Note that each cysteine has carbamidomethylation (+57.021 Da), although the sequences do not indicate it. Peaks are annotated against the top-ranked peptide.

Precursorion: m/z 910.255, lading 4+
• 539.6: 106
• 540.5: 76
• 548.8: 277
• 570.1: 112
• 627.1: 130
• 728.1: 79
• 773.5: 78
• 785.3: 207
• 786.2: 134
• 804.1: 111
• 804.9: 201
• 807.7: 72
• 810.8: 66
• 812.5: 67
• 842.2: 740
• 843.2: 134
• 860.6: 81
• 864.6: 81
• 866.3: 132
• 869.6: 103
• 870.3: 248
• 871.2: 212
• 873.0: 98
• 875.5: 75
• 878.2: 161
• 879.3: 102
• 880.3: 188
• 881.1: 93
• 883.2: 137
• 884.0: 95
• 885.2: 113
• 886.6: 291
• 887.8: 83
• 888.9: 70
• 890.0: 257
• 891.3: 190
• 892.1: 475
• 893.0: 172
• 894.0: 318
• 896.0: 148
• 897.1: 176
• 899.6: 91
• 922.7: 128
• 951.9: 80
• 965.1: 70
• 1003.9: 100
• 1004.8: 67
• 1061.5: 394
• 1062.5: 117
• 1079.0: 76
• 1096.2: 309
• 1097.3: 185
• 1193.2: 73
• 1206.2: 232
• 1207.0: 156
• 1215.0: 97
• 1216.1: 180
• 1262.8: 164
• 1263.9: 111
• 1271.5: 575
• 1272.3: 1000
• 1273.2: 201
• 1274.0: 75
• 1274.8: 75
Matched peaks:
y(11) 2+ 548.8
y(5) 570.1
y(6) 627.1
y(7) 728.1
y(8) 785.3
y(8) M+1 786.2
y(17) 2+ 866.3
b(27) 3+ 951.9
y(11) 1096.2
y(11) M+1 1097.3
b(23)-H2O 2+ 1206.2
b(23) 2+ 1215.0
b(24)-H2O 2+ 1262.8
b(24) 2+ 1271.5
Match: DSHVPVLAPLPIGFAVFM[Oxidation]VHLATIPITGTGINPAR (doubtful)

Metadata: The protease used was trypsin. Method used for fragmentation: CID. Expect fragment mass errors of up to 0.5 m/z.